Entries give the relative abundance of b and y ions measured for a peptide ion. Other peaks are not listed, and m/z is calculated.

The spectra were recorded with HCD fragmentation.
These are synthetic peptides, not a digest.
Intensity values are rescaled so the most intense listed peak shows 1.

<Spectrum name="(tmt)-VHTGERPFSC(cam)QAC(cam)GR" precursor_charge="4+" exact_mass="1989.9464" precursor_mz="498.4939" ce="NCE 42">
<MZ>175.12 232.14 233.65 284.18 329.24 376.15 377.21 392.17 414.23 455.26 463.21 466.30 510.26 577.32 591.27 620.84 700.85 712.81 838.33 1082.45</MZ>
<rel_int>0.29 0.28 0.27 0.04 1.00 0.05 0.07 0.54 0.08 0.14 0.62 0.32 0.06 0.09 0.17 0.11 0.05 0.05 0.05 0.05</rel_int>
<label>"y1" "y2" "b2++" "b3++" "b1" "y6++" "b5++" "y3" "b9+++" "b6++" "y4" "b2" "b11+++" "b8++" "y5" "b9++" "b10++" "y12++" "y7" "y9"</label>
</Spectrum>

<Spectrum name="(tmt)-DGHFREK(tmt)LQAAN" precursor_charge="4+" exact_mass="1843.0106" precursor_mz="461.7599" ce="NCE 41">
<MZ>133.06 204.10 270.14 324.50 343.68 345.20 402.22 421.73 443.59 481.28 486.25 523.97 539.28 547.65 571.33 653.38 686.35 721.42 721.91 785.45</MZ>
<rel_int>0.76 0.07 0.08 0.02 0.01 0.22 0.11 0.04 0.24 0.52 0.03 1.00 0.11 0.24 0.03 0.01 0.02 0.03 0.03 0.04</rel_int>
<label>"y1" "y2" "b3++" "b6+++" "b4++" "b1" "b2" "b5++" "b7+++" "b8+++" "b6++" "b9+++" "b3" "b10+++" "b11+++" "y9++" "b4" "b8++" "y10++" "b9++"</label>
</Spectrum>

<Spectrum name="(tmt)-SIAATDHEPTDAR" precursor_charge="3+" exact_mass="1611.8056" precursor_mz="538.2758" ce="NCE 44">
<MZ>175.12 181.10 246.16 317.20 361.18 430.29 462.23 463.25 501.32 527.77 559.28 572.36 673.41 688.33 788.44 825.38</MZ>
<rel_int>0.21 0.02 1.00 0.22 0.04 0.27 0.04 0.06 0.42 0.02 0.44 0.25 0.10 0.07 0.65 0.04</rel_int>
<label>"y1" "y3++" "y2" "b1" "y3" "b2" "y4" "b7++" "b3" "b8++" "y5" "b4" "b5" "y6" "b6" "y7"</label>
</Spectrum>

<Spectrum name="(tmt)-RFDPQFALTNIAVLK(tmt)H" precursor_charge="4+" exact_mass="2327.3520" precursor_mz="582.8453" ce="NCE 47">
<MZ>156.08 193.64 257.17 267.17 313.71 324.69 363.25 437.24 510.78 513.33 546.30 602.84 626.42 648.37 653.36 710.38 725.49 796.52 873.48 1020.55 1091.58</MZ>
<rel_int>0.43 0.09 0.05 0.02 0.04 1.00 0.02 0.26 0.30 0.23 0.45 0.18 0.11 0.35 0.08 0.10 0.05 0.04 0.03 0.02 0.04</rel_int>
<label>"y1" "b1++" "y2++" "b2++" "y3++" "b3++" "y4++" "b5++" "b6++" "y2" "b7++" "b8++" "y3" "b3" "b9++" "b10++" "y4" "y5" "b5" "b6" "b7"</label>
</Spectrum>

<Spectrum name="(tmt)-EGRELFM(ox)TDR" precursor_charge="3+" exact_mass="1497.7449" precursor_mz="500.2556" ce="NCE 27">
<MZ>175.12 286.67 290.15 343.15 351.19 359.21 391.19 407.73 481.27 538.23 554.79 570.78 605.31 662.82 685.30 927.42</MZ>
<rel_int>1.00 0.17 0.07 0.06 0.13 0.11 0.07 0.05 0.09 0.11 0.06 0.15 0.03 0.78 0.08 0.02</rel_int>
<label>"y1" "b3++" "y2" "y5++" "b4++" "b1" "y3" "b5++" "b6++" "y4" "b7++" "y9++" "b8++" "b9++" "y5" "y7"</label>
</Spectrum>

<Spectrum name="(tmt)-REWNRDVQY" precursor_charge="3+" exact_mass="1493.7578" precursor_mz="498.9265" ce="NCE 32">
<MZ>182.08 258.16 543.79 593.32 657.35 980.46</MZ>
<rel_int>0.71 0.14 1.00 0.86 0.43 0.14</rel_int>
<label>"y1" "b2++" "b6++" "b7++" "b8++" "y7"</label>
</Spectrum>

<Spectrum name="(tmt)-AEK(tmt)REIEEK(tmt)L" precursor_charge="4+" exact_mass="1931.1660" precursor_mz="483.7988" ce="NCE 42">
<MZ>132.10 301.21 315.21 358.22 394.26 430.25 438.93 481.95 489.36 501.65 536.83 544.66 573.34 618.40 657.89 722.41 747.45 860.53 989.57</MZ>
<rel_int>0.33 0.60 0.38 0.21 0.67 0.56 0.25 0.31 1.00 0.35 0.10 0.12 0.04 0.71 0.17 0.35 0.65 0.21 0.10</rel_int>
<label>"y1" "b1" "b4+++" "b5+++" "b3++" "b2" "b7+++" "b8+++" "y2" "y8+++" "b5++" "y9+++" "y7++" "y3" "b7++" "b8++" "y4" "y5" "y6"</label>
</Spectrum>

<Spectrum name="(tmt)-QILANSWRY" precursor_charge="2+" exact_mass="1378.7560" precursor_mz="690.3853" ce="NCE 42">
<MZ>182.08 338.18 358.23 471.31 524.26 584.40 599.85 611.29 655.43 725.34 769.48 796.37 856.51 909.46 1022.54</MZ>
<rel_int>0.05 0.08 1.00 0.76 0.10 0.69 0.05 0.09 0.55 0.07 0.49 0.18 0.30 0.23 0.29</rel_int>
<label>"y1" "y2" "b1" "b2" "y3" "b3" "b8++" "y4" "b4" "y5" "b5" "y6" "b6" "y7" "y8"</label>
</Spectrum>

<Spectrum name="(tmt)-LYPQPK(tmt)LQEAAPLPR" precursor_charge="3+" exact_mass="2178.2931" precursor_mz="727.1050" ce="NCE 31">
<MZ>175.12 272.17 343.25 385.26 482.31 506.32 553.35 593.37 603.37 624.38 649.92 676.42 713.94 724.94 731.43</MZ>
<rel_int>0.20 0.20 1.00 0.02 0.22 0.85 0.11 0.26 0.04 0.30 0.15 0.02 0.13 0.76 0.20</rel_int>
<label>"y1" "y2" "b1" "y3" "y4" "b2" "y5" "b6++" "b3" "y6" "b7++" "y10++" "b8++" "y11++" "b4"</label>
</Spectrum>

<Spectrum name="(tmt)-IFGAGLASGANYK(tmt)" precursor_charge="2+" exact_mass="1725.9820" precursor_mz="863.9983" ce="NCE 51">
<MZ>343.25 376.28 490.32 539.34 547.34 618.38 653.38 675.40 724.42 781.44 788.49 859.52 868.47 946.56</MZ>
<rel_int>1.00 0.30 0.38 0.13 0.49 0.31 0.05 0.50 0.02 0.02 0.10 0.04 0.01 0.02</rel_int>
<label>"b1" "y1" "b2" "y2" "b3" "b4" "y3" "b5" "y4" "y5" "b6" "b7" "y6" "b8"</label>
</Spectrum>

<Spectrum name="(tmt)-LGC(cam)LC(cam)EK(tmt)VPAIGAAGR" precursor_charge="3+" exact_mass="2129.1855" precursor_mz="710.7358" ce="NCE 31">
<MZ>175.12 232.14 303.18 343.25 356.71 374.21 400.28 431.24 544.32 560.31 584.87 615.36 649.39 660.36 673.39 709.90 712.41</MZ>
<rel_int>0.35 0.07 0.06 0.32 0.02 0.05 0.10 0.23 0.12 0.19 0.18 0.09 0.06 0.78 0.12 0.54 1.00</rel_int>
<label>"y1" "y2" "y3" "b1" "y8++" "y4" "b2" "y5" "y6" "b3" "y10++" "y7" "y11++" "b7++" "b4" "b8++" "y8"</label>
</Spectrum>